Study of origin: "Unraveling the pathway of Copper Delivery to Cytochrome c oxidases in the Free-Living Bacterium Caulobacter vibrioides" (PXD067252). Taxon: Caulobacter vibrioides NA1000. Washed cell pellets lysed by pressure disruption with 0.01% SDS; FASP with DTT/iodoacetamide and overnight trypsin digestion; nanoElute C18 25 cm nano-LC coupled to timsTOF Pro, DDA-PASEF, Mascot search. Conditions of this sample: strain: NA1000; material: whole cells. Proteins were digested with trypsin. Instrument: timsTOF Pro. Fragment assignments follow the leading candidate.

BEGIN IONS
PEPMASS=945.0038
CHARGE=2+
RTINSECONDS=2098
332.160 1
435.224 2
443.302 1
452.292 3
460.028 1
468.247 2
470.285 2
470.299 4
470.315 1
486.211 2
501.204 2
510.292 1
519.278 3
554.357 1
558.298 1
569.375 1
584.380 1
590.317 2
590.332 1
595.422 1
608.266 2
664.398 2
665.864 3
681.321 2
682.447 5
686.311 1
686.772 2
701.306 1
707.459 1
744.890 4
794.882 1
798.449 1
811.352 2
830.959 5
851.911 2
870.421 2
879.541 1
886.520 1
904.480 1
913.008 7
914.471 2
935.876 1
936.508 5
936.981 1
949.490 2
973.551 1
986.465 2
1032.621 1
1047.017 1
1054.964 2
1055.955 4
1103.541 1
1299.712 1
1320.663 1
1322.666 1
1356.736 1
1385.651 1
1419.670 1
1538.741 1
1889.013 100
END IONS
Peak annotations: 519.28: y5; 590.32: y6 +A; 1320.66: y13; 830.96: y16++ +KIV; 470.30: b4; 569.38: b5 +V; 682.45: b6 +L; 1299.71: b12; 452.29: b4-H2O; 879.54: b8-CH4SO; 913.01: prec-CH4SO++; 936.51: prec-NH3++; 1889.01: prec
Assignment: LDKIVLNM[Oxidation]GIGEAVADSK [90%]
Mods: oxidation on M8
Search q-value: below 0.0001
Species: Caulobacter vibrioides
Order not fixed by the main ion series: L1-D2, K3-I4, N7-E12, V14-K18